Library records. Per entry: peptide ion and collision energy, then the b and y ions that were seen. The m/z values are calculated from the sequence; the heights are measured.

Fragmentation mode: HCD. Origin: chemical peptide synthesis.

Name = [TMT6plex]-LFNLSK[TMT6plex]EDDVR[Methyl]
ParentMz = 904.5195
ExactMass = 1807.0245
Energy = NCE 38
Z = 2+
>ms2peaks
189.135/20 y1
288.203/100 y2
343.254/16 b1
403.230/15 y3
490.323/7 b2
518.257/3 y4
604.366/9 b3
647.299/1 y5
703.408/6 b8^2
717.450/5 b4
733.396/2 y10^2
760.922/11 b9^2
804.482/2 b5
810.456/3 b10^2
1091.589/3 y7
1161.740/1 b6
1204.673/2 y8
1290.782/2 b7
1318.716/2 y9
1405.809/5 b8
1465.785/5 y10
1520.836/18 b9
1619.905/1 b10

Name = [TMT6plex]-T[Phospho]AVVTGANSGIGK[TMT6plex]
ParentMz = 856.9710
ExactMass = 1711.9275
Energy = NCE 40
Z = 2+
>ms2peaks
376.276/62 y1
411.184/37 b1
433.297/100 y2
482.221/13 b2
546.381/16 y3
581.290/22 b3
603.403/39 y4
680.358/9 b4
690.435/48 y5
804.478/33 y6
875.515/10 y7
932.536/43 y8
1033.584/50 y9
1132.652/30 y10
1231.721/10 y11
1302.758/16 y12

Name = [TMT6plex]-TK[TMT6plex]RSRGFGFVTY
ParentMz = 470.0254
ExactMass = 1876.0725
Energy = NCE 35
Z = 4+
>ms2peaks
182.081/87 y1
283.129/27 y2
363.242/2 b5^3
450.279/42 b8^3
499.301/100 b9^3
532.324/46 b10^3
544.359/8 b5^2
566.007/5 b11^3
674.914/6 b8^2
748.449/24 b9^2

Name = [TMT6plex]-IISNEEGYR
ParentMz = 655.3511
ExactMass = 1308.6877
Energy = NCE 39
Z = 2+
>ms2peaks
175.119/77 y1
338.182/6 y2
343.254/100 b1
395.204/87 y3
456.338/47 b2
524.246/46 y4
543.370/19 b3
653.289/6 y5
657.413/29 b4
767.332/8 y6
786.456/40 b5
854.364/28 y7
915.498/25 b6
967.448/50 y8
972.520/26 b7
1135.583/12 b8

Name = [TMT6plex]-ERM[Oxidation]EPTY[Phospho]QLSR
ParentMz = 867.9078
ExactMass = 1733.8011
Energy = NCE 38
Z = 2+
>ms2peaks
175.119/100 y1
262.151/44 y2
359.213/33 b1
375.235/19 y3
503.294/13 y4
515.314/41 b2
680.794/9 b8^2
737.336/10 b9^2
746.323/20 y5
791.392/13 b4
944.424/76 y7
1073.466/12 y8

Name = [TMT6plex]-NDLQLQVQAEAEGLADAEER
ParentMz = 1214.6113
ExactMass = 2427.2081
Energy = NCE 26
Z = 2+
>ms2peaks
175.119/24 y1
304.162/32 y2
344.213/12 b1
459.240/74 b2
504.241/100 y4
572.324/19 b3
619.268/13 y5
690.305/12 y6
700.383/47 b4
813.467/37 b5
860.411/49 y8
941.525/33 b6
989.453/15 y9
1040.594/37 b7
1060.491/28 y10
1168.652/17 b8
1189.533/13 y11
1260.570/15 y12
1368.732/9 b10
1388.629/17 y13
1439.769/11 b11
1487.697/17 y14
1568.812/10 b12

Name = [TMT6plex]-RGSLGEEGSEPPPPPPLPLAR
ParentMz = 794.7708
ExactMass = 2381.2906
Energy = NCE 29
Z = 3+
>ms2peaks
175.119/4 y1
333.719/2 y6^2
382.245/25 y7^2
386.271/3 b1
415.240/7 b6^2
430.771/34 y8^2
456.293/5 y4
479.298/53 y9^2
508.272/7 b8^2
527.824/38 y10^2
551.788/16 b9^2
576.350/38 y11^2
616.309/62 b10^2
643.409/1 b4
664.836/100 b11^2
666.430/13 y6
713.362/24 b12^2
761.889/10 b13^2
763.482/34 y7
810.415/3 b14^2
829.473/5 b6
860.535/60 y8
957.588/83 y9
1015.537/5 b8
1054.641/57 y10
1102.569/10 b9
1151.693/29 y11
1231.612/75 b10
1328.664/9 b11
1424.790/2 y14
1425.717/1 b12

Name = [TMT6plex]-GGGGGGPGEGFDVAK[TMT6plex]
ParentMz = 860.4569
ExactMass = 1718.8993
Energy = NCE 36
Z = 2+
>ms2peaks
287.192/15 b1
344.213/12 b2
376.276/69 y1
401.235/15 b3
447.313/53 y2
458.256/17 b4
515.278/25 b5
546.381/95 y3
572.299/51 b6
574.811/3 y9^2
661.408/24 y4
669.352/1 b7
726.373/17 b8
808.477/11 y5
855.416/50 b9
865.498/43 y6
912.437/14 b10
994.541/8 y7
1051.562/6 y8
1059.506/13 b11
1148.615/24 y9
1174.533/100 b12
1205.636/10 y10
1262.658/9 y11
1273.601/21 b13
1319.679/5 y12
1344.638/21 b14
1376.701/5 y13
1433.722/7 y14

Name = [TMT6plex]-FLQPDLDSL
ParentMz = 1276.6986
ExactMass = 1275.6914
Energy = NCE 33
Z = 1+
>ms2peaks
377.239/39 b1
490.323/52 b2
618.381/100 b3
659.325/13 y6
715.434/1 b4
787.383/1 y7
830.461/30 b5
943.545/6 b6
1058.572/19 b7
1145.604/3 b8

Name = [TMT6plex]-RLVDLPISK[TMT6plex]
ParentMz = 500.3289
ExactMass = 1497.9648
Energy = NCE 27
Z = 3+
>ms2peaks
299.716/1 b3^2
337.226/17 y4^2
357.229/100 b4^2
376.276/4 y1
393.768/1 y5^2
413.771/30 b5^2
462.297/20 b6^2
463.308/28 y2
518.839/18 b7^2
562.355/2 b8^2
576.392/10 y3
673.445/26 y4
713.451/5 b4
786.529/23 y5
826.535/7 b5

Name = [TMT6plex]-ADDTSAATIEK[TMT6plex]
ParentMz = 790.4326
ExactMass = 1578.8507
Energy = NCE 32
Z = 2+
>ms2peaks
301.207/20 b1
376.276/51 y1
416.234/49 b2
505.318/32 y2
531.261/100 b3
618.402/18 y3
632.309/16 b4
719.341/11 b5
719.450/22 y4
948.556/17 y7
962.463/23 b8
1049.604/61 y8
1075.547/15 b9
1164.631/25 y9
1204.589/25 b10
1279.658/14 y10

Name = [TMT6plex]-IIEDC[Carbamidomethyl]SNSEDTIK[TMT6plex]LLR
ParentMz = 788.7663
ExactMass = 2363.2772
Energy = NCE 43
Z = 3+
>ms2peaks
175.119/81 y1
288.203/12 y2
343.254/100 b1
379.776/4 y4^2
401.287/14 y3
436.318/4 y5^2
456.338/44 b2
486.842/44 y6^2
544.355/6 y7^2
585.381/29 b3
608.877/2 y8^2
652.393/4 y9^2
700.408/45 b4
709.414/2 y10^2
752.930/2 y11^2
758.545/6 y4
832.946/5 y12^2
860.439/9 b5
871.629/3 y5
890.459/2 y13^2
947.471/6 b6
954.980/2 y14^2
972.677/11 y6
982.506/2 b13^2
1011.522/4 y15^2
1061.513/4 b7
1087.704/5 y7
1095.590/2 b15^2
1148.546/1 b8
1216.746/2 y8
1303.778/3 y9
1392.615/2 b10
1417.821/1 y10

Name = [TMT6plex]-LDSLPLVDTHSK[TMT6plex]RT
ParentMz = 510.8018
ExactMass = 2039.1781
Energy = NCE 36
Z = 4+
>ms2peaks
120.066/3 y1
343.254/6 b1
360.732/2 y4^2
429.261/9 y5^2
458.281/35 b2
461.603/18 y10^3
479.785/49 y6^2
528.309/5 y12^3
537.299/38 y7^2
545.313/100 b3
586.833/87 y8^2
643.375/61 y9^2
658.397/55 b4
691.901/82 y10^2
720.457/2 y4
755.450/1 b5
868.534/4 b6
958.563/1 y6
1073.590/1 y7